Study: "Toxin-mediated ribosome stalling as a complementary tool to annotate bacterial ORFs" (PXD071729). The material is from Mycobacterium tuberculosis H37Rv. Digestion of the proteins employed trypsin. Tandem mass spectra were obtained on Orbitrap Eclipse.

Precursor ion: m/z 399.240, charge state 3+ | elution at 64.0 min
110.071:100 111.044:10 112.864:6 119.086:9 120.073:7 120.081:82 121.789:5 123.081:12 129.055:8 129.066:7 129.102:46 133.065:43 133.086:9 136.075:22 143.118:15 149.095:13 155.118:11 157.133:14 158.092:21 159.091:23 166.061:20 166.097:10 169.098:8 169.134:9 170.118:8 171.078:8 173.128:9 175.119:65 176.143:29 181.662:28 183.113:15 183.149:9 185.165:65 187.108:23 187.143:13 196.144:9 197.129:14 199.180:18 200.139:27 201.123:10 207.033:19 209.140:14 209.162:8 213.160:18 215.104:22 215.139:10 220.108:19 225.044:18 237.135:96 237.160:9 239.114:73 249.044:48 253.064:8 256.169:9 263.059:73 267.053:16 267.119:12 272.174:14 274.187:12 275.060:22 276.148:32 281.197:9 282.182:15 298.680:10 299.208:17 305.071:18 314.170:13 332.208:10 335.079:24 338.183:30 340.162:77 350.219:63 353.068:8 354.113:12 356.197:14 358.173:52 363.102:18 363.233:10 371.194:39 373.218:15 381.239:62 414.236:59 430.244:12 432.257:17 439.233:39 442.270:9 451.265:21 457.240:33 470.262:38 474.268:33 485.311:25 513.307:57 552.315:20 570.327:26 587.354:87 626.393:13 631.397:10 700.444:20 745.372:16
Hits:
1) AKVDVLIVHTT: 0.99
Modified residues: none
Formula: C54H94N14O16
Calculated mass: 1194.6972 Da
Bond coverage: 7 of 10
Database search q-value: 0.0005
From protein: Universal stress protein Rv1636 (Rv1636, P9WFC9)
Position in protein: 136-146
Precursor neutral mass: 1194.698 Da
Order not shown by the fragments: A1-K2, H9-T11
Interpreted peaks:
110.071  imm H
340.162  y3-H2O
350.219  int IVH
414.236  b4
513.307  b5
358.173  y3
439.233  y4-H2O
457.240  y4
338.183  int VHT
200.139  b2
570.327  y5
485.311  a5
451.265  int IVHT
552.315  y5-H2O
299.208  b3
282.182  b3-NH3
183.113  b2-NH3
314.170  int VDV
626.393  b6
442.270  int KVDV
281.197  b3-H2O